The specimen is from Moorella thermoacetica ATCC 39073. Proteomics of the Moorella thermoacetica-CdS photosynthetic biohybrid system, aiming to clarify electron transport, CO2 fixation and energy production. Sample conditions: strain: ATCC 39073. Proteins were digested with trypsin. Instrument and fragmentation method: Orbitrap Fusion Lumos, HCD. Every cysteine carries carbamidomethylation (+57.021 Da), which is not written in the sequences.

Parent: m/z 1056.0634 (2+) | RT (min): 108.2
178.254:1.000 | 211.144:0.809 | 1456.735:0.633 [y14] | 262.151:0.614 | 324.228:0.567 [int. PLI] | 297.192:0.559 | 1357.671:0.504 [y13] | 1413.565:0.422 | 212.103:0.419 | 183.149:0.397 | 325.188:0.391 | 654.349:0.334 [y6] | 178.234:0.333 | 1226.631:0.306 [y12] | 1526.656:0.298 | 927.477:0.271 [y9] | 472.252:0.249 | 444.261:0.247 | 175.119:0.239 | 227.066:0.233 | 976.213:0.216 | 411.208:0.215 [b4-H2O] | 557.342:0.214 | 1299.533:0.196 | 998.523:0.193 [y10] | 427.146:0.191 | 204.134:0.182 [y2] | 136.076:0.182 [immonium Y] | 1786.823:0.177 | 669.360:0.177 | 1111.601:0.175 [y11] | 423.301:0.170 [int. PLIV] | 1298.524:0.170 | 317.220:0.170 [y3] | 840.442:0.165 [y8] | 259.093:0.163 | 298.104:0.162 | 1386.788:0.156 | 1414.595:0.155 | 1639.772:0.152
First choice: LSMPLIVMDLASSVSSYLGK, 99%
Formula: C94H159N21O29S2 | Calculated monoisotopic mass: 2110.1054 Da | Explained intensity: 33% | Backbone bonds with an ion: 10 of 19 | Protein: AAA ATPase (Moth_0291, Q2RLR4) | Species: Moorella thermoacetica | Precursor neutral mass: 2110.112 Da | Stretches of unproven order: L1-I6, S13-V14, S15-Y17, G19-K20